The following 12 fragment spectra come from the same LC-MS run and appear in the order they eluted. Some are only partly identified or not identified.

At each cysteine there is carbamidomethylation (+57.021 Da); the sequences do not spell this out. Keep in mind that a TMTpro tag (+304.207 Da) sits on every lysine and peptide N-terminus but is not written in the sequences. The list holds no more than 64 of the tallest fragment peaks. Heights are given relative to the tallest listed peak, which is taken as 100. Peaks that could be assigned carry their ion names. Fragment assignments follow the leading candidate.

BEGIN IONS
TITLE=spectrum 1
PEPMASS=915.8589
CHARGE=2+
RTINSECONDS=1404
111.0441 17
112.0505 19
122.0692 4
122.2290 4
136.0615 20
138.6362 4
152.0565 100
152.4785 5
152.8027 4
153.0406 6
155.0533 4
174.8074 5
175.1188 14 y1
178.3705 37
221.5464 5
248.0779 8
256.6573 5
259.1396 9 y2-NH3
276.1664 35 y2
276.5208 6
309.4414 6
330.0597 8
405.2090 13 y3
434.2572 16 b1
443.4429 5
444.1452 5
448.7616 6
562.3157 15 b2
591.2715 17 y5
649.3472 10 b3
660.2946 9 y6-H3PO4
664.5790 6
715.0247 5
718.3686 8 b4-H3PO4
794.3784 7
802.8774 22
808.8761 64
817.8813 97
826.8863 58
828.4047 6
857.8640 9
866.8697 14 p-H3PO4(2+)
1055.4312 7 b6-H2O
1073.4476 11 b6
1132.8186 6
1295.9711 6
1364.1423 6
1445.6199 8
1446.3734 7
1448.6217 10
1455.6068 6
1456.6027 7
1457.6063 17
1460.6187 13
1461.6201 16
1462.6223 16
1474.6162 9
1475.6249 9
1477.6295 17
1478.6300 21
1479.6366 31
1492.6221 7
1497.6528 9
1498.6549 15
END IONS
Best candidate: EQSS(+79.97)QES(+79.97)GEETR
Certainty: 95%

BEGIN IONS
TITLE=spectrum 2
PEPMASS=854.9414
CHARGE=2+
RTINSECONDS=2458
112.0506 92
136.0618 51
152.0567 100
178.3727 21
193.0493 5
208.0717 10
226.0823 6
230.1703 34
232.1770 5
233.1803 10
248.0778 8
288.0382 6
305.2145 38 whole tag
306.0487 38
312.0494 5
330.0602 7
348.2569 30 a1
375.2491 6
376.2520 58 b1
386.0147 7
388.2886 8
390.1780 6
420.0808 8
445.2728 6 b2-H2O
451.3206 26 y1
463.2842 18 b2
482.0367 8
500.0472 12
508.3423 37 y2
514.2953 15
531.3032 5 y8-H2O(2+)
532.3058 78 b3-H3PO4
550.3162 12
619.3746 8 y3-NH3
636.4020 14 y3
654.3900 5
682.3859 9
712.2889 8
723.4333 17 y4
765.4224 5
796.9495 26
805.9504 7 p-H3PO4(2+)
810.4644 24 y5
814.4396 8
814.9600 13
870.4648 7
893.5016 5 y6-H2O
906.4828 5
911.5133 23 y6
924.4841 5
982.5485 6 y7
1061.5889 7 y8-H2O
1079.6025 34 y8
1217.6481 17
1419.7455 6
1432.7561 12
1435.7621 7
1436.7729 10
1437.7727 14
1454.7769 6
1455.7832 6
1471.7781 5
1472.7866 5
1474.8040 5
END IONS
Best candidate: ASS(+79.97)PATSSQGK
Certainty: 98%

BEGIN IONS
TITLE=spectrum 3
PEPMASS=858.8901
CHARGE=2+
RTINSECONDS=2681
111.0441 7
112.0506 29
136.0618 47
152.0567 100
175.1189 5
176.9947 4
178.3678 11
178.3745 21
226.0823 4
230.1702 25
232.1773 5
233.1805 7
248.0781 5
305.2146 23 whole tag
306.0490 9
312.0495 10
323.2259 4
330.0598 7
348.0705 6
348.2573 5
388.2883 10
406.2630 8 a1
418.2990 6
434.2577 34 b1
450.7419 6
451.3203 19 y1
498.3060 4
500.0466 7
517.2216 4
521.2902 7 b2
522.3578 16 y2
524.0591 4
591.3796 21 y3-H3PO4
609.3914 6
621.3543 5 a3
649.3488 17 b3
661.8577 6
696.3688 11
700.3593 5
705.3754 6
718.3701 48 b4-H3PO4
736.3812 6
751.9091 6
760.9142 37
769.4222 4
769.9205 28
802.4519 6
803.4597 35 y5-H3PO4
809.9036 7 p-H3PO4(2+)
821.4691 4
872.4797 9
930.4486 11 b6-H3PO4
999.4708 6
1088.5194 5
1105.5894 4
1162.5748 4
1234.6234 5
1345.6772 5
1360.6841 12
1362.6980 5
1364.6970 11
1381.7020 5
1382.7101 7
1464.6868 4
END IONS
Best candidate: ESQS(+79.97)PDS(+79.97)AK
Certainty: 99%

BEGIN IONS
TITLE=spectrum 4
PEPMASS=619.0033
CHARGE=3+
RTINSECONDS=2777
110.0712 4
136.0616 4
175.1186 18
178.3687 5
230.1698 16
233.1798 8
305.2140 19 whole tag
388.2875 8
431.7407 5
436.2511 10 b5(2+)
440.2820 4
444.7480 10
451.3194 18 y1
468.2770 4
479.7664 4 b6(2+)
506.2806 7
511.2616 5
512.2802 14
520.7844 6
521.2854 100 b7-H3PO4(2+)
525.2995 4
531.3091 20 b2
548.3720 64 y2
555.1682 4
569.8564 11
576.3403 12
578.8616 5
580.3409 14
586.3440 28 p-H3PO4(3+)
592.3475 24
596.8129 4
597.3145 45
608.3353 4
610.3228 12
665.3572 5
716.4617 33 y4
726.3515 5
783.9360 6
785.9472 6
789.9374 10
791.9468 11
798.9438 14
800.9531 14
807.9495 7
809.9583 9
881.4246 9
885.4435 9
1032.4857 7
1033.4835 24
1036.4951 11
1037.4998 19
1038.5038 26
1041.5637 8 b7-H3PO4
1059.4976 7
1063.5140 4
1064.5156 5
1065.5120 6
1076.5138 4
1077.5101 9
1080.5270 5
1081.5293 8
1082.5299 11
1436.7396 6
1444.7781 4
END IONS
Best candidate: PEPSRST(+79.97)PAPK
Certainty: 95%

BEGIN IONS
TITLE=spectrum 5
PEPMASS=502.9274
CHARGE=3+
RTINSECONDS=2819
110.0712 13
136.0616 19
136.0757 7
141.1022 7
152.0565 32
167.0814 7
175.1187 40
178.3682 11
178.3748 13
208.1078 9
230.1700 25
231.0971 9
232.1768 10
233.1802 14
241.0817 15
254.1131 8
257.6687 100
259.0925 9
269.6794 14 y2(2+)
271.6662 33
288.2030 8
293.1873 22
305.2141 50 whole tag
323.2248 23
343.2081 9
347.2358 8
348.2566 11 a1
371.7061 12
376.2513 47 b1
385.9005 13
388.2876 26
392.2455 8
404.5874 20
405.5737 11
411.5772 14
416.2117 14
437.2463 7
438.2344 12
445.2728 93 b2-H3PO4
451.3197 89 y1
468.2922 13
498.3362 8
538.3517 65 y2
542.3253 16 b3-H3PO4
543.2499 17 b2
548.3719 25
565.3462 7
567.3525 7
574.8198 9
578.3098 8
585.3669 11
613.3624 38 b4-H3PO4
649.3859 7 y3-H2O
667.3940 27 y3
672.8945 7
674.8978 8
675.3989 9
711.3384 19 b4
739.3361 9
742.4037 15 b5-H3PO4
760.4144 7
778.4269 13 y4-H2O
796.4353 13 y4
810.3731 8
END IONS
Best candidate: AS(+79.97)PAEESK
Certainty: 99%

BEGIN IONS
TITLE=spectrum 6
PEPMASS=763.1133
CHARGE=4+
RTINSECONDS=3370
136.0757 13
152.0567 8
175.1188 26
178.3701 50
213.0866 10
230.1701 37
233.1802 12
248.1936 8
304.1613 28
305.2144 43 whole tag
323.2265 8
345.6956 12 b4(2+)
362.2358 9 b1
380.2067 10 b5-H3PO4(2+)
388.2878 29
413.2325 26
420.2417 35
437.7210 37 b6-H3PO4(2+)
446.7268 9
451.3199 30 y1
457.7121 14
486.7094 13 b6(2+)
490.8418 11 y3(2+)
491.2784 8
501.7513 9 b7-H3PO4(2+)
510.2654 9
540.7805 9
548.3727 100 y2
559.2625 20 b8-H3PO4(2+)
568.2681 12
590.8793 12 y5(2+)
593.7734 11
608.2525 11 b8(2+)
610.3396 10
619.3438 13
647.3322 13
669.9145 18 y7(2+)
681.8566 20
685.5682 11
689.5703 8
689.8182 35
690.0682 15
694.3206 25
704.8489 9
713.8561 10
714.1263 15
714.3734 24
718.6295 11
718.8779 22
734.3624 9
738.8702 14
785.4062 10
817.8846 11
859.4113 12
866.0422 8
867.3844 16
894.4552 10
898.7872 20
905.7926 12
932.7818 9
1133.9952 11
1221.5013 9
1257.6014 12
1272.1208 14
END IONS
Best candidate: GGRDS(+79.97)DQDS(+79.97)AEEGTAEKPK
Certainty: 90%
Next best: GGRDS(+79.97)DQDSAEEGT(+79.97)AEKPK (5%)

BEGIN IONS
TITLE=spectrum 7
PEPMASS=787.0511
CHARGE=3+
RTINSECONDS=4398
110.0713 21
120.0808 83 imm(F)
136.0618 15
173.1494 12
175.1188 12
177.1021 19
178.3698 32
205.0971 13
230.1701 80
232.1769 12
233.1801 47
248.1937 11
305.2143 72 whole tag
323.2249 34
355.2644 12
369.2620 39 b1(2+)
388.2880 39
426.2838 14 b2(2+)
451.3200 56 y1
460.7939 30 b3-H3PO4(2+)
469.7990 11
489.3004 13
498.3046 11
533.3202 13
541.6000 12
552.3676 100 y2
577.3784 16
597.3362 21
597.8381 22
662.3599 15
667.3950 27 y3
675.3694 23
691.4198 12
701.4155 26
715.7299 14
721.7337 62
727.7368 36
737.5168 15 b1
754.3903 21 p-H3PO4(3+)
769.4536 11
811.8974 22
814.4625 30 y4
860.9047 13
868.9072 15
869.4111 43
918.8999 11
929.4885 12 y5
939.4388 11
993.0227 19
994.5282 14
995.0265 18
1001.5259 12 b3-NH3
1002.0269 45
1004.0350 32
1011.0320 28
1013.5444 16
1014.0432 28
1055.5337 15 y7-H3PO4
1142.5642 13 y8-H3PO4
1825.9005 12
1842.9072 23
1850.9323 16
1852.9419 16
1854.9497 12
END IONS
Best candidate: KNS(+79.97)TSGS(+79.97)DFDTK
Certainty: 55%
Next best: KNST(+79.97)SGS(+79.97)DFDTK (20%); KNS(+79.97)TS(+79.97)GSDFDTK (10%); KNSTS(+79.97)GS(+79.97)DFDTK (5%)

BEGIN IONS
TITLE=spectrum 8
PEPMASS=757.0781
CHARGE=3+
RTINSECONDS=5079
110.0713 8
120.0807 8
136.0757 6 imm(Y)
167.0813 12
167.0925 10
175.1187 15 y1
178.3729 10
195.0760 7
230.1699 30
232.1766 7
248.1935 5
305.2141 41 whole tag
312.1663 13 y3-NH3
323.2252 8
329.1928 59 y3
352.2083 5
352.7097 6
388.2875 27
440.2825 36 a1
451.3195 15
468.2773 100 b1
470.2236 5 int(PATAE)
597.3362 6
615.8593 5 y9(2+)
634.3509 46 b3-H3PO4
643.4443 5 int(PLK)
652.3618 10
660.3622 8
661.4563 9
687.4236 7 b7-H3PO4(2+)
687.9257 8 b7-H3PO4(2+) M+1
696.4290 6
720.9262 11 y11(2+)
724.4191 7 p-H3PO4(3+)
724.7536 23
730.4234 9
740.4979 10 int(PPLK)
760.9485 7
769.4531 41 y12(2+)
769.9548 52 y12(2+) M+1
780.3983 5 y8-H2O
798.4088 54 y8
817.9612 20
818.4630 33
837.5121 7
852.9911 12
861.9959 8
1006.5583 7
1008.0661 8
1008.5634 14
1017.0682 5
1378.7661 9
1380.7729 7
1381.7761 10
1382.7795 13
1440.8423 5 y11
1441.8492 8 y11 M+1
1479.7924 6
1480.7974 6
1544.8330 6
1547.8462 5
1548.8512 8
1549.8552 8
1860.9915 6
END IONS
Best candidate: YPS(+79.97)PPLKPATAEPGR
Certainty: 99%

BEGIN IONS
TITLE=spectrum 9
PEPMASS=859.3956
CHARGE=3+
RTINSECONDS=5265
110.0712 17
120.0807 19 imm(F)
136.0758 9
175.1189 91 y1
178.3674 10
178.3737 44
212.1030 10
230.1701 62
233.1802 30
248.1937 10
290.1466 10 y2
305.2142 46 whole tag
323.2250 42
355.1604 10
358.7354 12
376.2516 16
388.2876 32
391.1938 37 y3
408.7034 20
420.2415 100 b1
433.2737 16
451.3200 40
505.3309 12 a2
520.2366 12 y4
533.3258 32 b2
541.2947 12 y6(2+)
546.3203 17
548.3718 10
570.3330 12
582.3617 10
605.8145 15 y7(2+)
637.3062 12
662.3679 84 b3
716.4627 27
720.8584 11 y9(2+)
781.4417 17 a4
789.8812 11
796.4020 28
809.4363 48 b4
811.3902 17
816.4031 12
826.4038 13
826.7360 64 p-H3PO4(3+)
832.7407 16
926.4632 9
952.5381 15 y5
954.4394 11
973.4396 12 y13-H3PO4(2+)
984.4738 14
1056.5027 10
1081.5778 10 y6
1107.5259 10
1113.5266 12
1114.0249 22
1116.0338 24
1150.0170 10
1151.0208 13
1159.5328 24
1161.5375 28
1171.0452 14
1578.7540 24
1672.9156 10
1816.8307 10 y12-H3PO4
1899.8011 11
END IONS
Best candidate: DLEFCS(+79.97)TEEEKETDR
Certainty: 75%
Next best: DLEFCST(+79.97)EEEKETDR (20%)

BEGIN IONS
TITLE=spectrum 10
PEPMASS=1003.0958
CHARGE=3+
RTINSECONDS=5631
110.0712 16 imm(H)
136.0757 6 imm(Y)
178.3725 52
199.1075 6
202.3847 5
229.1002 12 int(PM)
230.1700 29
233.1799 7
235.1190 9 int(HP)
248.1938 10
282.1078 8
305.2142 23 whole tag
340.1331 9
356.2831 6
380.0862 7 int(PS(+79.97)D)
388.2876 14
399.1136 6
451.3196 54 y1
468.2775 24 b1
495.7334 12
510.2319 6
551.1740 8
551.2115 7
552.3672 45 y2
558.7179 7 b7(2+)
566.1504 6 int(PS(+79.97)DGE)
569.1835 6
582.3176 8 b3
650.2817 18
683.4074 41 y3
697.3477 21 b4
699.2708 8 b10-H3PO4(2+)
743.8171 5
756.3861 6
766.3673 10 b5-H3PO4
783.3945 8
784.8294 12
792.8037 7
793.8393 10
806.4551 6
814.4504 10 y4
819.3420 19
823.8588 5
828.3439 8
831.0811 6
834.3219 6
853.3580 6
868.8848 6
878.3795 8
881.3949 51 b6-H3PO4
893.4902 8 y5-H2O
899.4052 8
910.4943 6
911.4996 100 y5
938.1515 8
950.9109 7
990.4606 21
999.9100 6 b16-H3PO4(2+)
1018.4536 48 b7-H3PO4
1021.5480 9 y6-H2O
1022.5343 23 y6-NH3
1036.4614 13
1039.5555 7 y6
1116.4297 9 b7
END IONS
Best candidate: YGGDS(+79.97)DHPS(+79.97)DGETSVQPMMTK
Certainty: 90%

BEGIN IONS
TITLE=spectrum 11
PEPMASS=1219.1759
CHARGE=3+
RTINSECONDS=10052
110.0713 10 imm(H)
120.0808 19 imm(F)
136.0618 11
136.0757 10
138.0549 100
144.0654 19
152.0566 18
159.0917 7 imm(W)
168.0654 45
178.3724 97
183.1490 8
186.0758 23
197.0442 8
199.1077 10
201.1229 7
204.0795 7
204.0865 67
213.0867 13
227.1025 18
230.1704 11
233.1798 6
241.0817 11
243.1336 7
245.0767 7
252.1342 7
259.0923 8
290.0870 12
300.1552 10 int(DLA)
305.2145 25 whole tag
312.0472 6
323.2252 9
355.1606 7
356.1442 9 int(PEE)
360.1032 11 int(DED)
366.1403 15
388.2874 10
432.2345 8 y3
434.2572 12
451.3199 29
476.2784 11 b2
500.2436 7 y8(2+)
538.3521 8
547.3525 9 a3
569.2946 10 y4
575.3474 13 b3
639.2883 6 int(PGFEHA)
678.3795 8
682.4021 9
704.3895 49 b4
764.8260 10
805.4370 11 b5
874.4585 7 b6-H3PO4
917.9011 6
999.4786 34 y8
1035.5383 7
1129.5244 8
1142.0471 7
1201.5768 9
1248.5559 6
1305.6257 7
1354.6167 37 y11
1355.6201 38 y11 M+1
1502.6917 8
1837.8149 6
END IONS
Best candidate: GNVETS(+79.97)S(+79.97)EDEDDLADLFPEEPGFEHAWR
Certainty: 85%

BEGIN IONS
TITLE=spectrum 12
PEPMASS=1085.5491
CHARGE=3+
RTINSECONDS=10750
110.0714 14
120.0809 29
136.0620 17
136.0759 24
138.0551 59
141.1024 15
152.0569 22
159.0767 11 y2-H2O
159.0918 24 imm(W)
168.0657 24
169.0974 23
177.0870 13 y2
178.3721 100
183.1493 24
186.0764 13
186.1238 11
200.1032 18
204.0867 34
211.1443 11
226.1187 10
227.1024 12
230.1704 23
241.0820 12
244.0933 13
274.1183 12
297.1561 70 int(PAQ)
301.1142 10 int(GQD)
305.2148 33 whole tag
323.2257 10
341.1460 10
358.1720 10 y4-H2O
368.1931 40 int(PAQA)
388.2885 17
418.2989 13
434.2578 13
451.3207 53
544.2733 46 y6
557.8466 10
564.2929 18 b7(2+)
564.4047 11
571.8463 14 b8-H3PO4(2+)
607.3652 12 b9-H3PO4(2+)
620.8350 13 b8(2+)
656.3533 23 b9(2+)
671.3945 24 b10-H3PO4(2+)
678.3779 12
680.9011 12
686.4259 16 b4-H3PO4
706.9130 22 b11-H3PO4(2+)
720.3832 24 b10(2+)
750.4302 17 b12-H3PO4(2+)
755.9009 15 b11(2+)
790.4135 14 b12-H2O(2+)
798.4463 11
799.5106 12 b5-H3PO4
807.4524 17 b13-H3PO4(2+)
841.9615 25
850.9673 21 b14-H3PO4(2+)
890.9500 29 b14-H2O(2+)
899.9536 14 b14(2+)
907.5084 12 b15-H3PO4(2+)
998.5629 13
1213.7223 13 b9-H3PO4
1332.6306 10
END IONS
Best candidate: GRVS(+79.97)ITELAQASNSLISWGQDLPAQASA
Certainty: 75%
Next best: GRVSIT(+79.97)ELAQASNSLISWGQDLPAQASA (15%)

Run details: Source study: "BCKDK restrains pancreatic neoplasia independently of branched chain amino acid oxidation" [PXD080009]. The sample comes from Mus musculus. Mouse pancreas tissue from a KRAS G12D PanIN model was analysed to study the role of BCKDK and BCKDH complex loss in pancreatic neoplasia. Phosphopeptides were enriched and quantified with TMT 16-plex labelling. Sample details: material: pancreas tissue; extract: phosphopeptide enrichment (Fe-NTA). Enzymatic digestion was performed using trypsin. Precursors were fragmented using HCD; instrument: Orbitrap Fusion Lumos.